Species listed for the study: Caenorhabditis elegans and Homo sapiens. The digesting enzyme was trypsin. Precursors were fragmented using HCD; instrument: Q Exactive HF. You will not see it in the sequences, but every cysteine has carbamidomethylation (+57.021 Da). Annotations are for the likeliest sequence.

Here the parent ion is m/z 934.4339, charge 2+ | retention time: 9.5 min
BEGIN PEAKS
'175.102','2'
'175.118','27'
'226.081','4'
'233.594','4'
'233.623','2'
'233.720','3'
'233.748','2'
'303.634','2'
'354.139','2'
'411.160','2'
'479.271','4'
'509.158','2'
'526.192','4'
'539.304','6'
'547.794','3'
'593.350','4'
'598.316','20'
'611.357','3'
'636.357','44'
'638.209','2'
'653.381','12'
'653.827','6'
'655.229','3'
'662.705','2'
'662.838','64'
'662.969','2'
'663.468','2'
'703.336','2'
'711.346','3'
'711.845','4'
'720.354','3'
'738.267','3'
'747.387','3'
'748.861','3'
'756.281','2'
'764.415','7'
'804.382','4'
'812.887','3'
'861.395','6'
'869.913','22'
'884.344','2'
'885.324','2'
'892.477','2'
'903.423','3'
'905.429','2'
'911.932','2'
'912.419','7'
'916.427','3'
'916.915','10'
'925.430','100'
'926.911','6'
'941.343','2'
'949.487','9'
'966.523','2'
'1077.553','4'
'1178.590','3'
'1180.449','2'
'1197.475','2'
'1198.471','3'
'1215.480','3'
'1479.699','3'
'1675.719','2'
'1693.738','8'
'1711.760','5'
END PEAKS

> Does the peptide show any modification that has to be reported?
No, nothing to report.

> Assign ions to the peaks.
175.12 is y1; 226.08 is b2-18; 354.14 is b3-18; 411.16 is b4-18; 479.27 is int PPQR; 526.19 is b5-18; 539.30 is y4-17; 547.79 is y9(2+); 598.32 is y10(2+); 636.36 is y5-17; 653.38 is y5; 653.83 is y11-18(2+); 655.23 is b6-18; 662.84 is y11(2+); 711.35 is y12-18(2+); 711.85 is y12-18(2+) M+1; 720.35 is y12(2+); 748.86 is y13(2+); 756.28 is b7-18; 764.42 is y6-17; 804.38 is y14-17(2+); 812.89 is y14(2+); 861.40 is y15-17(2+); 869.91 is y15(2+); 884.34 is b8-18; 885.32 is b8-17; 892.48 is y7-17; 925.43 is parent-18(2+); 949.49 is y8-17; 966.52 is y8; 1077.55 is y9-17; 1178.59 is y10-17; 1197.48 is b11-18; 1198.47 is b11-18 M+1; 1215.48 is b11; 1479.70 is y13-17; 1693.74 is b15

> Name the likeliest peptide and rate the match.
ENQGDETQGQQPPQRR
Reliability: 0.99